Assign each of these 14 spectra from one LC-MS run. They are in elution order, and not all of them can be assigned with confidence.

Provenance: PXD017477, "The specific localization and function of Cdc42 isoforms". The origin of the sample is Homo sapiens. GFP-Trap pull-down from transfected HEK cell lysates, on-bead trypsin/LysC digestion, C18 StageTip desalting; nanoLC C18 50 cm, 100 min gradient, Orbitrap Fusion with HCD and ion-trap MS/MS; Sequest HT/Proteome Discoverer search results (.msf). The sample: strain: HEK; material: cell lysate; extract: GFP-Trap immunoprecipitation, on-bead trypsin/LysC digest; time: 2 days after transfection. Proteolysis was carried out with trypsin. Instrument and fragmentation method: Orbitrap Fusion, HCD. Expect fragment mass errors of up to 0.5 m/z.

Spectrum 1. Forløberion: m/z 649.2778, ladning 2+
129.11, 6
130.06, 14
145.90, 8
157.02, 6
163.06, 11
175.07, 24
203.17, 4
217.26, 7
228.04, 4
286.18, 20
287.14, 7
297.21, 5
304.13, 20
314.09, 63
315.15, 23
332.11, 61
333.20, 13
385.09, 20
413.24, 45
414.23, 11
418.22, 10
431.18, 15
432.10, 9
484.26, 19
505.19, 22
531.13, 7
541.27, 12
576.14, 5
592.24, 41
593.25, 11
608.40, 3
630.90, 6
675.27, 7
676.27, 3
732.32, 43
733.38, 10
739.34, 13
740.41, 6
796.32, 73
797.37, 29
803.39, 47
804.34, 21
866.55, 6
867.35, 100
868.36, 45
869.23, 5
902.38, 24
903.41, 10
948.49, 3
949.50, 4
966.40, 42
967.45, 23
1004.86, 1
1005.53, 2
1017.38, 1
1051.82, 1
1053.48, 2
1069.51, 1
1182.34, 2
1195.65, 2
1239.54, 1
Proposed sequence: unidentified

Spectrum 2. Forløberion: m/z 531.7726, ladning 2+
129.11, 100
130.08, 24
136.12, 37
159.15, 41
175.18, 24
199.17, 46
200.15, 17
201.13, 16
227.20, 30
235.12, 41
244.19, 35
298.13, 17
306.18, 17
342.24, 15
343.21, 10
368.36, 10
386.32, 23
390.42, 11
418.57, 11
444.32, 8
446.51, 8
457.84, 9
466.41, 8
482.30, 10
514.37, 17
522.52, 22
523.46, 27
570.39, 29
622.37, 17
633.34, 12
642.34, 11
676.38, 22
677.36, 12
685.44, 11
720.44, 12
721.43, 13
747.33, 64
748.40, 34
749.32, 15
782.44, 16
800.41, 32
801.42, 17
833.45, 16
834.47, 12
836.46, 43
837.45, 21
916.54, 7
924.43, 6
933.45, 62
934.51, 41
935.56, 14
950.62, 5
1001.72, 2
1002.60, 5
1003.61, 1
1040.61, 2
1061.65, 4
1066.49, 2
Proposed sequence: KEKQQDMR [80%] or other [20%]
Marked peaks:
175.18 y1
306.18 y2
368.36 b3-18
386.32 b3
514.37 b4
642.34 b5
916.54 y7-18
934.51 y7
935.56 y7 M+1

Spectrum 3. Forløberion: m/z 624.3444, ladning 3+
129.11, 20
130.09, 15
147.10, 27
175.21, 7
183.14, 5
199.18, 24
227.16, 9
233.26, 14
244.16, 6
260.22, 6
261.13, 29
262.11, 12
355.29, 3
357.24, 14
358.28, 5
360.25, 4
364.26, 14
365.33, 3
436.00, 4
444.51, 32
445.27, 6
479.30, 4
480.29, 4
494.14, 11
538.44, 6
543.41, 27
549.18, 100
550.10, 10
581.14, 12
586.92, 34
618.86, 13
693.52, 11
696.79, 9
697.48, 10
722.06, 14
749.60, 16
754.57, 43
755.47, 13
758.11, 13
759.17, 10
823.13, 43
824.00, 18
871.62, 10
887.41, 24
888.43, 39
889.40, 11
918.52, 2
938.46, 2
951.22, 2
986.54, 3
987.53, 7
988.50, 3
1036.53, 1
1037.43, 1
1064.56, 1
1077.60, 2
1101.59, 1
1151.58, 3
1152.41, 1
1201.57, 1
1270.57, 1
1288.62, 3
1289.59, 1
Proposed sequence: ILHDADRIHNELSPLK [95%]
Precursor mass error: +2.8 ppm | Intensity explained: 50% | Backbone bonds with an ion: 8 of 15 | Protein match: Phosphatidylinositol 4-kinase alpha (PI4KA, P42356)
Marked peaks:
129.11 y1-18
147.10 y1
199.18 a2
227.16 b2
260.22 y2
357.24 y3
358.28 y3 M+1
364.26 b3
365.33 b3 M+1
444.51 y4
479.30 b4
549.18 y14(3+)
586.92 y15(3+)
696.79 y12(2+)
754.57 y13(2+)
758.11 b13(2+)
823.13 y14(2+)

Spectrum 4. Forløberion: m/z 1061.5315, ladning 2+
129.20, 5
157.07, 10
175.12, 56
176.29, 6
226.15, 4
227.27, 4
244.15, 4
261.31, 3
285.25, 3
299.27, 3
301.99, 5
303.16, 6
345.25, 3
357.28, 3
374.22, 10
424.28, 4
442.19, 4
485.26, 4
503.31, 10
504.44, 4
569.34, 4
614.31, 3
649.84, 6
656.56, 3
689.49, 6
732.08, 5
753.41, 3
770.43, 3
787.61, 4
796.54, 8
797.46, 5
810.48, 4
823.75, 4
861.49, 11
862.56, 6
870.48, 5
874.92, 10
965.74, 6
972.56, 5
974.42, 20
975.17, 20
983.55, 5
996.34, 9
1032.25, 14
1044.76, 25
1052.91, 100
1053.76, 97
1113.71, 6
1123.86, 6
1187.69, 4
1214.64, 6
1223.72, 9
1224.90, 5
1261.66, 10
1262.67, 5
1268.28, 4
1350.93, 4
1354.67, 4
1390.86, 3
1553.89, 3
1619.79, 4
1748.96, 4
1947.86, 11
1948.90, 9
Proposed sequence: RQNVAYEYLCHLEEAKR [90%]
Protein match: Ras GTPase-activating-like protein IQGAP1 (IQGAP1, P46940)
Marked peaks:
129.20 a1
157.07 y1-18
175.12 y1
303.16 y2
357.28 y3-17
374.22 y3
485.26 y4-18
503.31 y4
504.44 y4 M+1
569.34 b5
614.31 y5-18
810.48 b13(2+)
861.49 b7
874.92 b14(2+)
974.42 b16(2+) or y16-18(2+)
983.55 y16(2+)
1052.91 precursor-18(2+)
1261.66 y10
1262.67 y10 M+1
1553.89 y12
1619.79 b13
1748.96 b14
1947.86 b16

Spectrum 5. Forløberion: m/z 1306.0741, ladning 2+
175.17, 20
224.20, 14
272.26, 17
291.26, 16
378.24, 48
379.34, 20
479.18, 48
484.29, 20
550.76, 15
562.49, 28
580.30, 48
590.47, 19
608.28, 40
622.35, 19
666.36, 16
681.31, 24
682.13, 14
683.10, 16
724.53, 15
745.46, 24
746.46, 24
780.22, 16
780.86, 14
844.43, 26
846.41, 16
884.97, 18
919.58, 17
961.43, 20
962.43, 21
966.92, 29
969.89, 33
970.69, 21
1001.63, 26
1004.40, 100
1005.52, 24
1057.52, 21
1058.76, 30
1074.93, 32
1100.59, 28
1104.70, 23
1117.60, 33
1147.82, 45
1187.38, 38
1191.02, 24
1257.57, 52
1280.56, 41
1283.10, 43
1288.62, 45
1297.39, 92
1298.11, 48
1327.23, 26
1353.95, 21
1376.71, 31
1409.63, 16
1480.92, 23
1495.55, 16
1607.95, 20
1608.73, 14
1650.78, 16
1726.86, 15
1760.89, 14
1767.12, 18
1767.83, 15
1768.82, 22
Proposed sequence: INNHEHTDIQEYIGCYTSDSSGK [90%]
Protein match: Midasin (MDN1, Q9NU22)
Marked peaks:
291.26 y3
378.24 y4
479.18 b4
580.30 y6
608.28 b5
666.36 b11(2+)
681.31 y7
745.46 b6
844.43 y8
846.41 b7
961.43 b8
1004.40 y10
1005.52 y10 M+1
1057.52 b9-17
1100.59 y11-17
1117.60 y11
1280.56 y12
1297.39 precursor-18(2+)
1409.63 y13
1650.78 y15
1767.83 b15

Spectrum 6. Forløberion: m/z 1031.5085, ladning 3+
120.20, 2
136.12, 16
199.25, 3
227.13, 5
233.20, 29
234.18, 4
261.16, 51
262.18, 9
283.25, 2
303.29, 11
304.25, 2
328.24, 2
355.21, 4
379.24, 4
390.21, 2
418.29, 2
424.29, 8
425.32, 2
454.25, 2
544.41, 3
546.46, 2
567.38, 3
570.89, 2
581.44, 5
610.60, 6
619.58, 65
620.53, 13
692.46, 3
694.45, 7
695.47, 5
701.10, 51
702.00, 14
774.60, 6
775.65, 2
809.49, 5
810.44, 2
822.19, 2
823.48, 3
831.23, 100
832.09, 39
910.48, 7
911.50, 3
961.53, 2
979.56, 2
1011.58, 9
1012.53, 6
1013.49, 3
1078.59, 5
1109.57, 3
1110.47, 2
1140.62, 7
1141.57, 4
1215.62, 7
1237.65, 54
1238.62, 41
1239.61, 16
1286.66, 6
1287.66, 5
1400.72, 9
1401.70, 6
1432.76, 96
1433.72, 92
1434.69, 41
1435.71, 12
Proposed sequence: unknown

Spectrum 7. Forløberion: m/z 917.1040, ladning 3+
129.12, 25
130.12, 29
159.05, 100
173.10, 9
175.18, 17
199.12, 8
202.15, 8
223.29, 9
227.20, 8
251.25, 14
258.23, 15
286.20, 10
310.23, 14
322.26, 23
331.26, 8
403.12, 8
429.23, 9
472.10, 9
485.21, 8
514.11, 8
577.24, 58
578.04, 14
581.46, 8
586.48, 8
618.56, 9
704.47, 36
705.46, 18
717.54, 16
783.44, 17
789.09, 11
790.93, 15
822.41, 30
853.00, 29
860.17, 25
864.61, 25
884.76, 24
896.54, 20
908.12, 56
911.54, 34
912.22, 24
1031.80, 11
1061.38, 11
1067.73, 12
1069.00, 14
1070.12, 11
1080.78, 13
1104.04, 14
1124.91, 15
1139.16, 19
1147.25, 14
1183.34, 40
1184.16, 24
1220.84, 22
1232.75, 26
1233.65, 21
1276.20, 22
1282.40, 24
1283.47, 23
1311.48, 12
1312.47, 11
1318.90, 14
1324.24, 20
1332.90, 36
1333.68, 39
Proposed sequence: no peptide assigned

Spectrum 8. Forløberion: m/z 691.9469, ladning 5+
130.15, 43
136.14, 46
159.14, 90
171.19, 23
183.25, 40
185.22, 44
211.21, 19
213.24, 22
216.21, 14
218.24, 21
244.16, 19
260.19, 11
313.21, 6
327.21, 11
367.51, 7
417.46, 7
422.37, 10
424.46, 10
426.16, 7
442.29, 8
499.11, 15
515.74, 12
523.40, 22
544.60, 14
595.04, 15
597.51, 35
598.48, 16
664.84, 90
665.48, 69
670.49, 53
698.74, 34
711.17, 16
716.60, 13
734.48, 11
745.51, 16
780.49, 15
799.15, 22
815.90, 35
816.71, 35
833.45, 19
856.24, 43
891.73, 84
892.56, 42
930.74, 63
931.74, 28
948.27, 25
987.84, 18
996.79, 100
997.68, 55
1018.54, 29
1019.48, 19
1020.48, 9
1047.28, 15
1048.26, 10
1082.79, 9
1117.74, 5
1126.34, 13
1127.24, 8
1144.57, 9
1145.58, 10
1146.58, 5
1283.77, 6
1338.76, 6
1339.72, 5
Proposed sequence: unidentified

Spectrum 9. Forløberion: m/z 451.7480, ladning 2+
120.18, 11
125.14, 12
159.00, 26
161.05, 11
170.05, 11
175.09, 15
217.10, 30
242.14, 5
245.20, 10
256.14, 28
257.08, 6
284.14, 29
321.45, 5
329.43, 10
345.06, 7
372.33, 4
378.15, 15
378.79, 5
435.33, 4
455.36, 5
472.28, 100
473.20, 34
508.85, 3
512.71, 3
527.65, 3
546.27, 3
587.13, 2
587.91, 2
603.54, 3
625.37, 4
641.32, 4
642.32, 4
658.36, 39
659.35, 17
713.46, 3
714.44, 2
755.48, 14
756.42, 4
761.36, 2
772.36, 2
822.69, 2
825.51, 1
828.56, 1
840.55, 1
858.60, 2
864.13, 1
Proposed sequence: FPWPSLR [65%] or other [35%]
Marked peaks:
159.00 imm. W
175.09 y1
217.10 a2
245.20 b2
378.15 y6(2+)
455.36 y4-17
472.28 y4
473.20 y4 M+1
641.32 y5-17
658.36 y5
659.35 y5 M+1
755.48 y6
756.42 y6 M+1

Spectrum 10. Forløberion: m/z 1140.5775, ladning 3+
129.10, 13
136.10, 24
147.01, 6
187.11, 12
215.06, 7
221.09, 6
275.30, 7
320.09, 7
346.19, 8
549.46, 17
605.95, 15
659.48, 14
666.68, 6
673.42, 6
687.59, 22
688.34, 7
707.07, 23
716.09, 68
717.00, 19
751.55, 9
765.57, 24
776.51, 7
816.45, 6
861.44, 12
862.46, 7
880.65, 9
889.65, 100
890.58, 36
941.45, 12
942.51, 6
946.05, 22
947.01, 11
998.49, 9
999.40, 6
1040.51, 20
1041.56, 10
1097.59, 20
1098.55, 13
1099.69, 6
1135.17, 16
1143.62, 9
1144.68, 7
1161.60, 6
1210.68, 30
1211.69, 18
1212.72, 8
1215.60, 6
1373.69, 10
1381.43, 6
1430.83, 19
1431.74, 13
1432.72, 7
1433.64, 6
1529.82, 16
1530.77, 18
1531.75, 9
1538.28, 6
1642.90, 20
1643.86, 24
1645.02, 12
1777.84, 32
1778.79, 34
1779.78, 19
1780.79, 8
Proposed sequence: TLSALRSPDVGLYGVIPECGETYHSDLAEAKK [90%]
Protein match: Ras GTPase-activating-like protein IQGAP1 (IQGAP1, P46940)
Marked peaks:
129.10 y1-18
136.10 imm. Y
147.01 y1
187.11 a2
215.06 b2
275.30 y2
346.19 y3
549.46 b11(2+)
605.95 b12(2+)
659.48 y6
687.59 b13(2+)
707.07 b14-18(2+)
716.09 b14(2+)
765.57 b15(2+)
776.51 y14(2+)
861.44 y8
862.46 y8 M+1
889.65 y16(2+)
941.45 b9
942.51 b9 M+1
946.05 y17(2+)
998.49 y9
999.40 y9 M+1
1040.51 b10 or y29(3+)
1097.59 b11
1098.55 b11 M+1
1143.62 y10-18
1144.68 y10-18 M+1
1161.60 y10
1210.68 b12
1373.69 b13 or y12-18
1430.83 b14
1431.74 b14 M+1
1529.82 b15
1530.77 b15 M+1
1642.90 b16
1643.86 b16 M+1
1777.84 y16
1778.79 y16 M+1

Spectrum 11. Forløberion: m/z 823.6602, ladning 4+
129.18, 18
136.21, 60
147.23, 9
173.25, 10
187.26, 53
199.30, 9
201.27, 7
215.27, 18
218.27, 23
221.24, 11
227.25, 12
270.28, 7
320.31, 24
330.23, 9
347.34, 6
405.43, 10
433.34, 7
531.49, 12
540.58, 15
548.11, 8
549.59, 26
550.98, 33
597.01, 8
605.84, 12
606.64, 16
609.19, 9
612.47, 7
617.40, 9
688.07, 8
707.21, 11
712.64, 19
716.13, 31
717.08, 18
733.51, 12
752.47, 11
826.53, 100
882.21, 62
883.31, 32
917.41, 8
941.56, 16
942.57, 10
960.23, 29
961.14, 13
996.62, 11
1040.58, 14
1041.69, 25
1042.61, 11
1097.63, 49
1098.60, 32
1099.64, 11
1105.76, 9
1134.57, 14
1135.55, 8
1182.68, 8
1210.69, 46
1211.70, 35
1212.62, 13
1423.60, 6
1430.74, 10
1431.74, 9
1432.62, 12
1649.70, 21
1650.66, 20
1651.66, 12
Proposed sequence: TLSALRSPDVGLYGVIPECGETYHSDLAEAK [90%]
Protein match: Ras GTPase-activating-like protein IQGAP1 (IQGAP1, P46940)
Marked peaks:
129.18 y1-18
136.21 imm. Y
147.23 y1
187.26 a2
201.27 y2-17
215.27 b2
218.27 y2
330.23 y3-17
347.34 y3
531.49 y5
549.59 b11(2+)
550.98 y15(3+)
605.84 b12(2+)
716.13 b14(2+)
733.51 y7
826.53 b8
882.21 y16(2+)
941.56 b9
942.57 b9 M+1
960.23 y18(2+)
1040.58 b10
1041.69 y19(2+)
1097.63 b11
1098.60 b11 M+1
1134.57 y10
1135.55 y10 M+1
1182.68 a12
1210.69 b12
1423.60 y13
1430.74 b14
1431.74 b14 M+1
1649.70 y15
1650.66 y15 M+1

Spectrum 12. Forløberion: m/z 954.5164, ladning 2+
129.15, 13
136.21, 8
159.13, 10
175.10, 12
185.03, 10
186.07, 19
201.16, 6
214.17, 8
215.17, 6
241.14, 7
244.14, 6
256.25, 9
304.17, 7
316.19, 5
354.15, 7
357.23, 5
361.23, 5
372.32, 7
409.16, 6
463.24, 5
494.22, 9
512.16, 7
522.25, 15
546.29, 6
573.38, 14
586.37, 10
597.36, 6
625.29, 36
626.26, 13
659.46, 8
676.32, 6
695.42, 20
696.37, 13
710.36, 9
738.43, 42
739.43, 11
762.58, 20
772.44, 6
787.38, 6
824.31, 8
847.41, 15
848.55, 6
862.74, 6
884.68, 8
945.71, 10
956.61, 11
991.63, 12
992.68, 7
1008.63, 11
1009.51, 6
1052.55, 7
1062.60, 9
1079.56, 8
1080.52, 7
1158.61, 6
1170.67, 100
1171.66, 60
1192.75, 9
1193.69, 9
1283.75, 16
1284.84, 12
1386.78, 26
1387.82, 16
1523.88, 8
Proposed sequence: IAAEHCIPLLTSLLEER [90%]
Protein match: Exportin-4 (XPO4, Q9C0E2)
Marked peaks:
175.10 y1
185.03 b2
256.25 b3
304.17 y2
357.23 a4
494.22 a5
522.25 b5
546.29 y4
597.36 a6
625.29 b6
626.26 b6 M+1
659.46 y5
710.36 a7
738.43 b7
739.43 b7 M+1
762.58 y13(2+)
847.41 y7
848.55 y7 M+1
862.74 y15(2+)
945.71 precursor-18(2+)
1170.67 y10
1171.66 y10 M+1
1283.75 y11
1284.84 y11 M+1
1386.78 y12
1387.82 y12 M+1
1523.88 y13

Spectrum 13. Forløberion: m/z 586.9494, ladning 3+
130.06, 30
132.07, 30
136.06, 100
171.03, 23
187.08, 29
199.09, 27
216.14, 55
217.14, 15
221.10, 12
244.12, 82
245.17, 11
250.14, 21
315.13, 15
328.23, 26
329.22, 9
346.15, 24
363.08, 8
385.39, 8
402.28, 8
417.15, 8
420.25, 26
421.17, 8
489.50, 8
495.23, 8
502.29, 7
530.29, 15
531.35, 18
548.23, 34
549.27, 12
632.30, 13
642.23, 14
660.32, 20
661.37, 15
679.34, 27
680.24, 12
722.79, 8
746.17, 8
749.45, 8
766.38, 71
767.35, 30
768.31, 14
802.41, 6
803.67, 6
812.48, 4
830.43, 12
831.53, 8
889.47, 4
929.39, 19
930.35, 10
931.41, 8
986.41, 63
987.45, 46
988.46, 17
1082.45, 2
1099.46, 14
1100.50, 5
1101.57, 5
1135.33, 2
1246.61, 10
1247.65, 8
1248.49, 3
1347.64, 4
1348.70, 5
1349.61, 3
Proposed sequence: GWAPTFLGYSMQGLCK [90%]
Protein match: Solute carrier family 25 member 3 (SLC25A3, Q00325)
Marked peaks:
130.06 y1-17
136.06 imm. Y
216.14 a2
244.12 b2
250.14 y2
315.13 b3
346.15 y3-17
363.08 y3
402.28 y4-18
420.25 y4
421.17 y4 M+1
495.23 b5-18
530.29 y5-18
531.35 y5-17
548.23 y5
549.27 y5 M+1
632.30 a6
642.23 b6-18
660.32 b6
679.34 y6
680.24 y6 M+1
722.79 y13(2+)
766.38 y7
767.35 y7 M+1
802.41 a8
812.48 b8-18
830.43 b8
831.53 b8 M+1
929.39 y8
930.35 y8 M+1
986.41 y9
987.45 y9 M+1
1082.45 y10-17
1099.46 y10
1100.50 y10 M+1
1246.61 y11
1247.65 y11 M+1
1347.64 y12

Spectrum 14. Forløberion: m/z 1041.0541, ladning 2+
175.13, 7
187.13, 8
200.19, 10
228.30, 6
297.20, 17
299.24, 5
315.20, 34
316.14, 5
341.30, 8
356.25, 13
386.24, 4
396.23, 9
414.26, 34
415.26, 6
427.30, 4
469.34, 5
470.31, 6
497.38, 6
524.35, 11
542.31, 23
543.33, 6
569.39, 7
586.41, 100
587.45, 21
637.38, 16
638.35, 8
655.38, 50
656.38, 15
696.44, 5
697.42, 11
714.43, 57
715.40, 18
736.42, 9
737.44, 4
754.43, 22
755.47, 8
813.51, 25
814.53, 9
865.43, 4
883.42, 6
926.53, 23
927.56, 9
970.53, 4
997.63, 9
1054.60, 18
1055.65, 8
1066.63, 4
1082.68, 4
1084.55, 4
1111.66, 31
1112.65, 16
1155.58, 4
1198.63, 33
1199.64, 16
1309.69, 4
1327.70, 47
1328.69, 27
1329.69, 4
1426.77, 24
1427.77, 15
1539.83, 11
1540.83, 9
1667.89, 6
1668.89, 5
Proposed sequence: LDPTVLDAGELANRTGSVPR [45%] or QAWVSQGGGAKAGDLQVRPR [10%] or QAWVSQGGGAKAGLDQVRPR [5%] or other [40%]
Marked peaks (best match):
175.13 y1
427.30 b4
497.38 y5-18
655.38 y13-18(2+)
736.42 b7-18
737.44 b7-18 M+1
754.43 b7
865.43 b9-17
1327.70 y13
1328.69 y13 M+1